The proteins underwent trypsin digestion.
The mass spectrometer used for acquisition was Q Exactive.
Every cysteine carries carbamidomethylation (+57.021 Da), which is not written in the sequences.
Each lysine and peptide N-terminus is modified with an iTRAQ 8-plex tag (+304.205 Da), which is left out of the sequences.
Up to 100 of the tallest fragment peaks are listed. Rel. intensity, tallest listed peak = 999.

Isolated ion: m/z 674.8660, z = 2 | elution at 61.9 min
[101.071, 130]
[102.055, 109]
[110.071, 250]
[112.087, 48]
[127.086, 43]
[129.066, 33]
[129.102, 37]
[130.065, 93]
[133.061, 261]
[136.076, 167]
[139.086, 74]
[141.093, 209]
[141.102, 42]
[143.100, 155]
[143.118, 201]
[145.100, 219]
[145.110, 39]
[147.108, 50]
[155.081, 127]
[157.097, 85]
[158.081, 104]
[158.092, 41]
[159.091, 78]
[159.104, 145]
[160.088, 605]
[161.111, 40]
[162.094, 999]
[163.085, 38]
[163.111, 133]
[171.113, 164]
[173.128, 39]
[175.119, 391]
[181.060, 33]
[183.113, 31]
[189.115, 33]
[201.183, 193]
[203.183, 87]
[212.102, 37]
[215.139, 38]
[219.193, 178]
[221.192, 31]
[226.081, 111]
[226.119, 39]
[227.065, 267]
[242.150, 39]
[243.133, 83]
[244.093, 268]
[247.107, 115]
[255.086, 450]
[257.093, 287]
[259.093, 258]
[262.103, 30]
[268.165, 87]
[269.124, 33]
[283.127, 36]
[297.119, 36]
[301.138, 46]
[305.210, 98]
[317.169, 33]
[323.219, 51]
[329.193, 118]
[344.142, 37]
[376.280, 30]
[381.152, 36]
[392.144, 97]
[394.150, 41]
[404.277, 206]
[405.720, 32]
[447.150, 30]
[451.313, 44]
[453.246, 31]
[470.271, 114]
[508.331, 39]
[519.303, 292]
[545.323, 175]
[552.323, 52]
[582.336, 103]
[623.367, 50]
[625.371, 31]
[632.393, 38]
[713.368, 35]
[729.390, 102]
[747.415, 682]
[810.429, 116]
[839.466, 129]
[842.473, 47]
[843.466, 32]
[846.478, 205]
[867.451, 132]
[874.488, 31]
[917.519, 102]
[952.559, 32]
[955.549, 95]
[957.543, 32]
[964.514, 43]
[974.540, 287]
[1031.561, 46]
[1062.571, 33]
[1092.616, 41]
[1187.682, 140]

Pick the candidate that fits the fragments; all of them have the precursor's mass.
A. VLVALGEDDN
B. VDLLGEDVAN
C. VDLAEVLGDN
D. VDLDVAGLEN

The answer is VDLDVAGLEN, option D.

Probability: 99%
Ions assigned: 133.06 (y1); 262.10 (y2); 404.28 (b1); 519.30 (b2); 632.39 (b3); 747.42 (b4); 846.48 (b5); 917.52 (b6); 974.54 (b7); 244.09 (y2-H2O); 729.39 (b4-H2O); 376.28 (a1); 102.06 (immonium E); 305.21 (tag ion)